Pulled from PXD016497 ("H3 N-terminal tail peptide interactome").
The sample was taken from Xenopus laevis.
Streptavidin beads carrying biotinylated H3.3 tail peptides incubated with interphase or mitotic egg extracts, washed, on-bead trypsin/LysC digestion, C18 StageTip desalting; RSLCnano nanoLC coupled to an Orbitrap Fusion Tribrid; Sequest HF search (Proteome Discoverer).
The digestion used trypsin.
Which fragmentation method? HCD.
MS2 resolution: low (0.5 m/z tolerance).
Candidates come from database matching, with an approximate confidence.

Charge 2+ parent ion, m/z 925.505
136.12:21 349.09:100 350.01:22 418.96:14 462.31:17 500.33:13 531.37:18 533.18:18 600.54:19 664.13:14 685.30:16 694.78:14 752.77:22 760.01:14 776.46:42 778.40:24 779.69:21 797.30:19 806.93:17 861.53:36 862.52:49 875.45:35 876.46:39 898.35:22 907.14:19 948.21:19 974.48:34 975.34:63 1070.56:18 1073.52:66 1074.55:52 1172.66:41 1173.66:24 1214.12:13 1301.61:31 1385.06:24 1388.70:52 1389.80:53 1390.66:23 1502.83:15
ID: YGQISEVVVVKDRETK
Match probability: 99%
Close rivals: -
Matched intensity: 55% | Backbone bonds with an ion: 9 of 15 | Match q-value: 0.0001
Peak labels:
ion	m/z
b3	349.09
y9	1073.52
b9	975.34
y12 13C	1389.80
y12	1388.70
y6	776.46
y10	1172.66
b8	876.46
y7	875.45
y8	974.48
y11	1301.61
y10 13C	1173.66
b3 13C	350.01
y4	533.18
b4	462.31
y12 2+	694.78